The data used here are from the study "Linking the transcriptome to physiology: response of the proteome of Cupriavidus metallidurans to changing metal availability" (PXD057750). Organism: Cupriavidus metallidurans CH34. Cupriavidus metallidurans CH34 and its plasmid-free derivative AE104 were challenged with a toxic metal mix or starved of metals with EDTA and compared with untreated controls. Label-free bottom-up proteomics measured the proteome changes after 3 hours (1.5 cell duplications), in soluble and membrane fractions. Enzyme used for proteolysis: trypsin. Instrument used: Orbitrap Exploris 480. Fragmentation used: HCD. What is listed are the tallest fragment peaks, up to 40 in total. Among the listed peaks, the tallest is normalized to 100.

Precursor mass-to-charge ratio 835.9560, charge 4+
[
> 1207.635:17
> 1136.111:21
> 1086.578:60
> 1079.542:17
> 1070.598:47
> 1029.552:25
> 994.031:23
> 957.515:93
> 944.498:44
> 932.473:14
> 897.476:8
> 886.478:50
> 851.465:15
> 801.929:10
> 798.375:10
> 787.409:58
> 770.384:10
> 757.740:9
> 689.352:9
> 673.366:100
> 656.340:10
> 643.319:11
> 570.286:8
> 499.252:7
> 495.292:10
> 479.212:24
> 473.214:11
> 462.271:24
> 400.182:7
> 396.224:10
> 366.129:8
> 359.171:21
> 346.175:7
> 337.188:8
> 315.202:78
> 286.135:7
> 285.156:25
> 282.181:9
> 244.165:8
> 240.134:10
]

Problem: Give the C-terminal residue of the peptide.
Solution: That is lysine (K).

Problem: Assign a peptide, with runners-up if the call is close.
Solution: LSYDPIKDFKPIANVAN(+0.98)VANVIAVNPNFPAK (prob. 95%)

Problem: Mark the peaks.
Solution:
282.181 internal PIA
285.156 internal ANV
315.202 y3
337.188 y6^2+
346.175 b3-H2O
359.171 internal PNF
366.129 internal SYD
396.224 internal PIAN
400.182 internal NVAN(+0.98)
462.271 y4
473.214 internal NPNF
479.212 b4
495.292 internal PIANV
656.340 y6-NH3
673.366 y6
689.352 b6
757.740 b21^3+
770.384 y7-NH3
787.409 y7
801.929 b14^2+
851.465 b15^2+
886.478 y8
932.473 b8
944.498 b17^2+
957.515 y9
994.031 b18^2+
1029.552 b19^2+
1070.598 y10
1079.542 b9
1086.578 b20^2+
1136.111 b21^2+
1207.635 b10

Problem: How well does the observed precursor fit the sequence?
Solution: Calc. m/z 835.9540, error +2.4 ppm.

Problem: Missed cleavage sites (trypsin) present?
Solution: 1; cleavage was missed after K7.

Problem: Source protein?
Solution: Extra-cytoplasmic Solute Receptor protein (bug, Q1LR19), residues 109 to 139.

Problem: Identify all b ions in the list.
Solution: b4, b6, b8, b9, b10, b14, b15, b17, b18, b19, b20 and b21.